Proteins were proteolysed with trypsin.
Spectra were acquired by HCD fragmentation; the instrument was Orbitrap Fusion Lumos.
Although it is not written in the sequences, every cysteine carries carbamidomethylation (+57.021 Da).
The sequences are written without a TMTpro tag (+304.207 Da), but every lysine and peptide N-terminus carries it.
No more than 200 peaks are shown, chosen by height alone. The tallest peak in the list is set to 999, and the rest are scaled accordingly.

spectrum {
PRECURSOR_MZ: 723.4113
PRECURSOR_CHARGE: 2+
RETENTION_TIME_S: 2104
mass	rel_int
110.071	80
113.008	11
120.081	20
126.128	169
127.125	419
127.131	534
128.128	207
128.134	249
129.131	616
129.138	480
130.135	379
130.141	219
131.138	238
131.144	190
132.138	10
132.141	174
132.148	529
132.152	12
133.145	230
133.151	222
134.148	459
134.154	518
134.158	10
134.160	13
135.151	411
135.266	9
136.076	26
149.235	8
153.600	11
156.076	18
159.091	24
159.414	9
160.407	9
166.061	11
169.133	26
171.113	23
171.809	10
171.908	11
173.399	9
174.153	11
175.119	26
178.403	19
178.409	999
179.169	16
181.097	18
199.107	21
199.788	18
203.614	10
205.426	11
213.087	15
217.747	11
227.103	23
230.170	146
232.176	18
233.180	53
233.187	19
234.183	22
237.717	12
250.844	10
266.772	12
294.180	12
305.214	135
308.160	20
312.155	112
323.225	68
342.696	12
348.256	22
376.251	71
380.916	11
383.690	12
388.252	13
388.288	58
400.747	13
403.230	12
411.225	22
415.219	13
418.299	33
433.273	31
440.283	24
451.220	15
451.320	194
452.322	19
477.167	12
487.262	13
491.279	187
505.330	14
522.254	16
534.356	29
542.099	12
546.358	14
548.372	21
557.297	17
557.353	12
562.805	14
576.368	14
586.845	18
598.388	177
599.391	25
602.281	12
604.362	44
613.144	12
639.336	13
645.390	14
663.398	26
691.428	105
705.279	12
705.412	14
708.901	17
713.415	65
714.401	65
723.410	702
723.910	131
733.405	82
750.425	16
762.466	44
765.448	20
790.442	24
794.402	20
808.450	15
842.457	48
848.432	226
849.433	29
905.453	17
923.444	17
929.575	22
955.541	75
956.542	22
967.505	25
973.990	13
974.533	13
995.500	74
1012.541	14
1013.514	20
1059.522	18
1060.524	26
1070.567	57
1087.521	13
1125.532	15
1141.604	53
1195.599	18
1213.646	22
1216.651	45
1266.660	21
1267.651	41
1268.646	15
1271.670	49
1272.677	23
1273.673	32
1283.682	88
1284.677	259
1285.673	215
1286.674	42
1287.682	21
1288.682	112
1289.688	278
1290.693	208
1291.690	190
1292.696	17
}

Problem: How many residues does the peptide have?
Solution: It has 7 residues.

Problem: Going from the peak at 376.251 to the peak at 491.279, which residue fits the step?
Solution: A difference of 115.028 is observed; it matches aspartate (D), residue mass 115.027.

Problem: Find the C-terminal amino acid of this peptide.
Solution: Lysine [K].

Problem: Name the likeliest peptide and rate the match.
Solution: {"ADIEDFK": "99%"}

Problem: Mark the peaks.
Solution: 120.081 [immonium F] | 126.128 [reporter] | 127.125 [reporter] | 127.131 [reporter] | 128.128 [reporter] | 128.134 [reporter] | 129.131 [reporter] | 129.138 [reporter] | 130.135 [reporter] | 130.141 [reporter] | 131.138 [reporter] | 131.144 [reporter] | 132.138 [reporter] | 132.141 [reporter] | 132.148 [reporter] | 132.152 [reporter] | 133.145 [reporter] | 133.151 [reporter] | 134.148 [reporter] | 134.154 [reporter] | 134.158 [reporter] | 134.160 [reporter] | 135.151 [reporter] | 305.214 [tag ion] | 348.256 [a1] | 376.251 [b1] | 451.320 [y1] | 452.322 [y1 13C] | 491.279 [b2] | 576.368 [a3] | 598.388 [y2] | 599.391 [y2 13C] | 604.362 [b3] | 705.412 [a4] | 713.415 [y3] | 714.401 [precursor-H2O^2] | 723.410 [precursor^2] | 723.910 [precursor^2 13C] | 733.405 [b4] | 842.457 [y4] | 848.432 [b5] | 849.433 [b5 13C] | 955.541 [y5] | 956.542 [y5 13C] | 967.505 [a6] | 995.500 [b6] | 1070.567 [y6]

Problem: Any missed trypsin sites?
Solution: The peptide contains none.

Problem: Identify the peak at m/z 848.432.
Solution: m/z 848.432 is b5: the first 5 residues (ADIED), charge 1+.

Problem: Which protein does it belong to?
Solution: Endoplasmic reticulum chaperone BiP (HSPA5, P11021), residues 611 to 617.